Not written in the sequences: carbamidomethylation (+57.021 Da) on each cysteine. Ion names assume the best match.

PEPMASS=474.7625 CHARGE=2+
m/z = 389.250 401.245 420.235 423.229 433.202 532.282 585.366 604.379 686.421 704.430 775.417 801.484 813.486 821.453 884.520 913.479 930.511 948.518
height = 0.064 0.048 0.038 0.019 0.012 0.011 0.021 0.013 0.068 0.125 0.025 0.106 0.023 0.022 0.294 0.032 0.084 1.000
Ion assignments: 389.25 y3; 704.43 y5; 801.48 y6; 401.25 y6++; 585.37 y4-H2O; 686.42 y5-H2O; 948.52 p
Candidate: M(+15.99)PTK(+86.04)TLR
Assignment confidence: 90%
Molecular formula: C40H73N11O13S | Calculated monoisotopic mass: 947.5110 Da | Explained intensity: 71% | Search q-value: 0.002 | Order not shown by the fragments: T3-K4, T5-R7

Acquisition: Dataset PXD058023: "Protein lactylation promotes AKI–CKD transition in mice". Species sampled: Mus musculus. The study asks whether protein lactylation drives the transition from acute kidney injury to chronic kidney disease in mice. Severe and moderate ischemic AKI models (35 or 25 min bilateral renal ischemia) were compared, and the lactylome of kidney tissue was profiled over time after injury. Experimental condition: material: kidney. Protease used: trypsin. Instrument used: timsTOF Pro. Where isotope peaks gave a fragment's charge, it was converted to its singly charged m/z.